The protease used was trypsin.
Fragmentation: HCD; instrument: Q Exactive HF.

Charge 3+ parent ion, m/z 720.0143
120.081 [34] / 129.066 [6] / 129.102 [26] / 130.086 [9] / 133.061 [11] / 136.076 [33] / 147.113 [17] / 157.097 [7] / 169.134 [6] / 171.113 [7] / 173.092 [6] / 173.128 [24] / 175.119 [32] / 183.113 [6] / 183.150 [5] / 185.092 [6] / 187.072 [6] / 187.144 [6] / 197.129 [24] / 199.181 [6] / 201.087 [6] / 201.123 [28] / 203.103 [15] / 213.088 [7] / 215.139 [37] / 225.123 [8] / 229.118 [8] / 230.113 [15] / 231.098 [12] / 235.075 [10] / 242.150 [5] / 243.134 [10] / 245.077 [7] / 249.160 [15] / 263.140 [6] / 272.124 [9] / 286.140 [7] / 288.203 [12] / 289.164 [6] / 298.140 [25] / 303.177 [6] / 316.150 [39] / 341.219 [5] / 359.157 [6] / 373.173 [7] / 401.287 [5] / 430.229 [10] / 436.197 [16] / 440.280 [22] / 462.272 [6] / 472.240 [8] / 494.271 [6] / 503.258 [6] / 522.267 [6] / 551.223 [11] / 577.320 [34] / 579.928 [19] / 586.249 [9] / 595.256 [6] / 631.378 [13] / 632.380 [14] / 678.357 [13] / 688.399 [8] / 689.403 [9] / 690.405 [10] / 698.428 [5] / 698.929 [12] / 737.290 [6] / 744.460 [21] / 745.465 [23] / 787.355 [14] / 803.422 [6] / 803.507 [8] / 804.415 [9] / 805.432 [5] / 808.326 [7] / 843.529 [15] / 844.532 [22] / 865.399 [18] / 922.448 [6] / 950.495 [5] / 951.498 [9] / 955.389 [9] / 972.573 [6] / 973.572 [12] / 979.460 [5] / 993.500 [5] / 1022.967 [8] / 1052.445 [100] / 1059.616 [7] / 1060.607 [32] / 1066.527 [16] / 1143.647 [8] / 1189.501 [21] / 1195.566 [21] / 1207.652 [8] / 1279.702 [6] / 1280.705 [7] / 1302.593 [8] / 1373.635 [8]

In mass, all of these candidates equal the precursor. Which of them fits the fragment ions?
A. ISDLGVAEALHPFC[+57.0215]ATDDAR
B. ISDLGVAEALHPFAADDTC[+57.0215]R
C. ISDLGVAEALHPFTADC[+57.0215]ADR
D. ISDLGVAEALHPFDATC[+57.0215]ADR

B, ISDLGVAEALHPFAADDTC[+57.0215]R. The matched b and y ions number 14 for A, 18 for B, 14 for C and 14 for D.

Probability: 99%
Labelled peaks: 120.08 immonium F, 173.13 a2, 175.12 y1, 183.11 b2-18, 201.12 b2, 272.12 internal AEA, 286.14 internal DLG, 298.14 b3-18, 316.15 b3, 341.22 internal LGVA, 373.17 internal SDLG, 436.20 y3, 551.22 y4, 586.25 y10-18(2+), 595.26 y10(2+), 737.29 y6, 787.36 y14(2+), 804.42 b16(2+), 808.33 y7, 865.40 y16(2+), 955.39 y8, 979.46 y18(2+), 1022.97 y19(2+), 1052.45 y9, 1189.50 y10, 1302.59 y11, 1373.64 y12
Further peaks fit a co-eluting peptide: TEM[+15.9949]SEVLTEILR, 2+, precursor 718.87. Ions: 231.10 b2, 288.20 y2, 401.29 y3, 631.38 y5, 744.46 y6, 843.53 y7, 972.57 y8